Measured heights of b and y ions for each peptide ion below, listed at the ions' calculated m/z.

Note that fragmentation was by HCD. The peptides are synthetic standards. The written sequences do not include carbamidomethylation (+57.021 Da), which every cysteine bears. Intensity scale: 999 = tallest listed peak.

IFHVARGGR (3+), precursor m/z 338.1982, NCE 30
175.12 <988> = y1
223.14 <43> = y4++
258.65 <402> = y5++
289.16 <65> = y3
308.19 <956> = y6++
376.72 <999> = y7++
398.22 <43> = b3
445.26 <163> = y4
450.25 <717> = y8++
516.30 <652> = y5
615.37 <337> = y6

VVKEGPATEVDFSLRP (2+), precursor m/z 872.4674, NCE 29
199.14 <90> = b2
327.24 <80> = b3
456.28 <330> = b4
513.30 <130> = b5
709.35 <30> = y13++
773.40 <999> = y14++
822.93 <150> = y15++
1063.54 <150> = y9
1134.58 <50> = y10
1231.63 <420> = y11
1288.65 <729> = y12
1417.70 <440> = y13
1545.79 <90> = y14

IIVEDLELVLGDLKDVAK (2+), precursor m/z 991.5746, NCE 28
147.11 <250> = y1
218.15 <230> = y2
227.18 <999> = b2
326.24 <300> = b3
432.25 <110> = y4
560.34 <120> = y5
570.31 <360> = b5
673.42 <350> = y6
683.40 <90> = b6
788.45 <90> = y7
812.44 <609> = b7
833.47 <90> = b15++
845.47 <779> = y8
878.49 <280> = y16++
925.52 <320> = b8
958.56 <809> = y9
1024.59 <240> = b9
1057.63 <549> = y10
1170.71 <370> = y11
1299.75 <280> = y12

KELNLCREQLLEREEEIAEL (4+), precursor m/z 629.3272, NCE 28
132.10 <739> = y1
258.14 <20> = b2
261.14 <50> = y2
332.18 <20> = y3
371.23 <30> = b3
522.27 <30> = b8++
586.30 <60> = b9++
642.84 <60> = b10++
647.67 <70> = b15+++
690.68 <999> = b16+++
699.38 <40> = b11++
728.38 <679> = b17+++
752.05 <799> = b18+++
753.05 <110> = y18+++
758.39 <20> = b6
795.07 <420> = b19+++
796.07 <100> = y19+++
906.48 <20> = b14++
971.00 <40> = b15++
1035.52 <549> = b16++
1092.06 <210> = b17++
1127.58 <220> = b18++

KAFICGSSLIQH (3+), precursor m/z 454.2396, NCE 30
156.08 <999> = y1
199.11 <30> = y3++
200.14 <50> = b2
255.66 <80> = y4++
284.14 <230> = y2
299.17 <50> = y5++
310.66 <60> = b5++
342.69 <10> = y6++
347.21 <130> = b3
382.69 <10> = b7++
397.22 <569> = y3
451.21 <60> = y8++
460.29 <539> = b4
510.30 <290> = y4
597.34 <330> = y5
616.81 <20> = y11++
620.32 <90> = b5
677.34 <190> = b6
684.37 <110> = y6
741.39 <210> = y7
764.38 <80> = b7
851.41 <150> = b8
901.42 <20> = y8
964.49 <40> = b9

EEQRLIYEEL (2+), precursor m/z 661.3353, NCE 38
132.10 <999> = y1
259.09 <300> = b2
261.14 <100> = y2
328.67 <50> = b5++
387.15 <33> = b3
390.19 <17> = y3
543.25 <932> = b4
656.34 <866> = b5
769.42 <999> = b6
932.48 <666> = b7
935.52 <67> = y7
1061.53 <699> = b8
1063.58 <83> = y8
1190.57 <183> = b9

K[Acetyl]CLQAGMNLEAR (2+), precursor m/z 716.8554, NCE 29
175.12 <130> = y1
246.16 <210> = y2
331.14 <939> = b2
375.20 <240> = y3
444.23 <410> = b3
488.28 <50> = y4
572.29 <240> = b4
602.33 <160> = y5
643.32 <150> = b5
733.37 <60> = y6
790.39 <849> = y7
861.42 <999> = y8
989.48 <799> = y9
1058.51 <160> = b9
1102.57 <879> = y10
1262.60 <240> = y11

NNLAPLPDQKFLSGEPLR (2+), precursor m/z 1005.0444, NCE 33
175.12 <60> = y1
229.09 <589> = b2
342.18 <559> = b3
385.26 <120> = y3
413.21 <100> = b4
510.27 <20> = b5
571.32 <50> = y5
587.83 <30> = y10++
658.35 <100> = y6
693.87 <410> = y12++
750.41 <50> = y13++
771.44 <80> = y7
798.94 <200> = y14++
834.46 <100> = y15++
918.50 <170> = y8
1046.60 <70> = y9
1174.66 <230> = y10
1289.68 <40> = y11
1386.74 <589> = y12
1499.82 <80> = y13
1596.87 <999> = y14
1667.91 <170> = y15

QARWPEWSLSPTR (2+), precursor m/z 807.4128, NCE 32
175.12 <893> = y1
200.10 <213> = b2
356.20 <999> = b3
373.22 <298> = y3
460.25 <170> = y4
536.77 <191> = y9++
542.28 <128> = b4
573.34 <149> = y5
660.37 <213> = y6
707.86 <149> = y11++
768.38 <531> = b6
846.45 <404> = y7
954.46 <128> = b7
975.49 <149> = y8
1041.49 <191> = b8
1072.54 <999> = y9
1241.61 <298> = b10
1258.62 <574> = y10
1439.71 <149> = b12

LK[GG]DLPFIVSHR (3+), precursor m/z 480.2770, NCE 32
175.12 <150> = y1
200.11 <30> = y3++
249.64 <70> = y4++
306.18 <20> = y5++
312.18 <70> = y2
341.20 <60> = b5++
356.23 <30> = b2
399.21 <569> = y3
428.25 <90> = y7++
471.26 <110> = b3
484.79 <10> = y8++
498.28 <999> = y4
542.30 <10> = y9++
584.34 <450> = b4
611.36 <450> = y5
663.37 <20> = y10++
681.39 <70> = b5
758.43 <150> = y6
828.46 <360> = b6
855.48 <80> = y7
941.55 <60> = b7

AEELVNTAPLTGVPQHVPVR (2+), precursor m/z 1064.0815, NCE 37
175.12 <80> = y1
201.09 <440> = b2
330.13 <579> = b3
371.24 <360> = y3
443.21 <190> = b4
470.31 <50> = y4
542.28 <40> = b5
607.37 <70> = y5
735.43 <20> = y6
832.48 <440> = y7
931.55 <50> = y8
988.57 <170> = y9
1089.62 <140> = y10
1202.70 <70> = y11
1299.75 <999> = y12
1370.79 <210> = y13
1471.84 <120> = y14
1585.88 <170> = y15
1684.95 <40> = y16